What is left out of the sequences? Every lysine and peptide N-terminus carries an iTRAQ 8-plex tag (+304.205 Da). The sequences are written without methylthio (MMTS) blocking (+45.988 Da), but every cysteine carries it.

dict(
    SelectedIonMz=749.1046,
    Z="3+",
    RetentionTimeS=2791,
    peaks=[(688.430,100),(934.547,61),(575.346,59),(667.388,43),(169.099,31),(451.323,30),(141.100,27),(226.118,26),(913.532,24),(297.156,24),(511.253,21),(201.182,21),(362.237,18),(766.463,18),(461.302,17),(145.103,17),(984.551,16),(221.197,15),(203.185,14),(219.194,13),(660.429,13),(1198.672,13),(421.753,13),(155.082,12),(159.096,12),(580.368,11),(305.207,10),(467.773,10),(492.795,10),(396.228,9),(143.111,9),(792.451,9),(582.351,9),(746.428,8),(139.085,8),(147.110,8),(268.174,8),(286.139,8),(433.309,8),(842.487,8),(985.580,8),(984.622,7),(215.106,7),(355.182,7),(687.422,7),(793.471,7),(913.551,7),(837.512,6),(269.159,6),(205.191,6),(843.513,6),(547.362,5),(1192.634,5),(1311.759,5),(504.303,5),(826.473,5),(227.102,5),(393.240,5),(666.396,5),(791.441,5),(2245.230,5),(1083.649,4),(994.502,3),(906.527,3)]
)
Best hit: GVNLPGAAVDLPAVSEK - 0.99
Modified residues: only the fixed ones
Molecular formula: C86[13C]14H169N25[15N]2O30
Calculated monoisotopic mass: 2244.2939 Da
Precursor mass error: -0.9 ppm
Explained intensity: 57%
Cleavages seen: 14 of 16
Protein's organism: Homo sapiens
Peak assignments: y1 451.323 | y2 580.368 | y3 667.388 | y4 766.463 | y5 837.512 | y6 934.547 | y6^2 467.773 | b1 362.237 | b2 461.302 | b3 575.346 | b4 688.430 | b6 842.487 | b7 913.532 | b9 1083.649 | b10 1198.672 | b11 1311.759 | a2 433.309 | int(PG) 155.082 | int(PGA) 226.118 | int(AVD) 286.139 | int(PGAA) 297.156 | int(PGAAVD) 511.253

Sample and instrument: This sample is of Homo sapiens origin. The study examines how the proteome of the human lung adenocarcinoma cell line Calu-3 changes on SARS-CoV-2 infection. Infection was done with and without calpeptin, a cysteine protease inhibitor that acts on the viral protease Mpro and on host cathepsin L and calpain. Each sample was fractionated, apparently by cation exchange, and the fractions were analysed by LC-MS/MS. The sample: strain: Calu-3; material: cells. Protease for the digest: trypsin. For these measurements the instrument was TripleTOF 5600.